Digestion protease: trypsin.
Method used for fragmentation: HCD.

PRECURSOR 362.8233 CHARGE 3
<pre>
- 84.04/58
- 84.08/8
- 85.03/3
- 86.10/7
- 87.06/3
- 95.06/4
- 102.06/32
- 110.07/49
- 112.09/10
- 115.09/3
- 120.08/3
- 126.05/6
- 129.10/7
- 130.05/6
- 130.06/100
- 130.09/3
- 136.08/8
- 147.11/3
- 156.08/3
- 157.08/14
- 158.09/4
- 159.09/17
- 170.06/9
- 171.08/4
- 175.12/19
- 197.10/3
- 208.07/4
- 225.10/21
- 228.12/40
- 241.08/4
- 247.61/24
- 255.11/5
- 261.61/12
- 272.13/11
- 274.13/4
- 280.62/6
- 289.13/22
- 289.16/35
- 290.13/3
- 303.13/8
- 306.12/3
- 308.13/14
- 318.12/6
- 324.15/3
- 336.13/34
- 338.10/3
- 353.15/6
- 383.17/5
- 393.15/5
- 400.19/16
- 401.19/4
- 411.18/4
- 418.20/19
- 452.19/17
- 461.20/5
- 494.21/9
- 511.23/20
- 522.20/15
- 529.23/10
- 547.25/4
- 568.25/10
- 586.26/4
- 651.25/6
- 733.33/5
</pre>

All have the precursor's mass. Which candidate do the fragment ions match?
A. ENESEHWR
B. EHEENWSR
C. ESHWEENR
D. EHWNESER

ESHWEENR, candidate C. Matched b and y ions: 1 for A, 1 for B, 6 for C and 1 for D.

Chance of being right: 99%
Peaks accounted for:
| m/z | ion |
|---|---|
| 84.04 | immonium E-H2O |
| 87.06 | immonium N |
| 102.06 | a1 |
| 110.07 | immonium H |
| 112.09 | immonium R-NH3 |
| 158.09 | y1-NH3 |
| 159.09 | immonium W |
| 175.12 | y1 |
| 261.61 | b4-H2O^2+ |
| 272.13 | y2-NH3 |
| 274.13 | y4^2+ |
| 289.16 | y2 |
| 336.13 | b3-H2O |
| 400.19 | y3-H2O |
| 411.18 | SHW internal |
| 418.20 | y3 |
| 522.20 | b4-H2O |
| 529.23 | y4-H2O |
| 547.25 | y4 |
| 651.25 | b5-H2O |
| 733.33 | y5 |